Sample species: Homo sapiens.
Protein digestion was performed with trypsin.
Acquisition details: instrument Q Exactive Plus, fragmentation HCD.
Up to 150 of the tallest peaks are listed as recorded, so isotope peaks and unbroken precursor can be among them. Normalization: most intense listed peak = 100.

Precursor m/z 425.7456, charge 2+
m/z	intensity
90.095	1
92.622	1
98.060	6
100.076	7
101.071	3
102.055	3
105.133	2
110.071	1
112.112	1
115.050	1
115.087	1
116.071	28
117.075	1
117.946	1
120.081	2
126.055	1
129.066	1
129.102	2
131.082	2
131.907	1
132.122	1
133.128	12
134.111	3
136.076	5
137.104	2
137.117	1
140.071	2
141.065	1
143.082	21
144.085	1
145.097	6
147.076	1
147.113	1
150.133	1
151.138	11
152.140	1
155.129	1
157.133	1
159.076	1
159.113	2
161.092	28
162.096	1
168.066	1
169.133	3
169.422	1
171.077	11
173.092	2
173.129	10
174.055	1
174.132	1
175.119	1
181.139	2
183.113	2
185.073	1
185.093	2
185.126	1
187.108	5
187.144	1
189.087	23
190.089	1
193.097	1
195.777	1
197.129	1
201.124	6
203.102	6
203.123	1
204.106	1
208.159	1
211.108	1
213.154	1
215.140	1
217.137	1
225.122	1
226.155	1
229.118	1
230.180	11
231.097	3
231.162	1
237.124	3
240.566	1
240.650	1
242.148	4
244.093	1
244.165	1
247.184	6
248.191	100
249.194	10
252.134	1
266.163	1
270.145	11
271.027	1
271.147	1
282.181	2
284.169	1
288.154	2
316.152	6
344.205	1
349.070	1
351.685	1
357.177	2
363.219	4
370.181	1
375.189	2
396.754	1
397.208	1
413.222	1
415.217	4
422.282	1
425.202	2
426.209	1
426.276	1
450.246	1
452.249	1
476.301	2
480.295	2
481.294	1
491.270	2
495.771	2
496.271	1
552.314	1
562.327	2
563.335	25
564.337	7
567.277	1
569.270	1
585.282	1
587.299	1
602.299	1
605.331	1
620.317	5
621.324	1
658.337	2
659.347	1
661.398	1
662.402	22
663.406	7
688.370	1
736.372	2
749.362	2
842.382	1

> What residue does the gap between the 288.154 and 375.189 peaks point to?
A gap of 87.035 fits serine (S), residue mass 87.032.

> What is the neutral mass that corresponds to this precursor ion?
849.477 Da, the result of (m/z minus 1.00728) times 2.

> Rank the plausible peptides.
* STVSLDPK(+4.03), 99%

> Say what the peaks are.
| m/z | ion |
|---|---|
| 151.138 | y1 |
| 248.191 | y2 |
| 363.219 | y3 |
| 476.301 | y4 |
| 563.335 | y5 |
| 662.402 | y6 |
| 189.087 | b2 |
| 288.154 | b3 |
| 375.189 | b4 |
| 133.128 | y1-H2O |
| 134.111 | y1-NH3 |
| 230.180 | y2-H2O |
| 231.162 | y2-NH3 |
| 171.077 | b2-H2O |
| 270.145 | b3-H2O |
| 357.177 | b4-H2O |
| 161.092 | a2 |
| 159.113 | internal-VS-CO |
| 173.129 | internal-TV-CO |
| 183.113 | internal-TV-H2O |
| 187.108 | internal-VS |
| 201.124 | internal-TV |
| 229.118 | internal-LD |
| 316.152 | internal-SLD |
| 415.217 | internal-VSLD |
| 152.140 | y1 isotope |
| 162.096 | a2 isotope |
| 174.132 | internal-TV-CO isotope |
| 190.089 | b2 isotope |
| 249.194 | y2 isotope |
| 271.147 | b3-H2O isotope |
| 564.337 | y5 isotope |
| 663.406 | y6 isotope |

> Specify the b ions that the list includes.
b2, b3 and b4.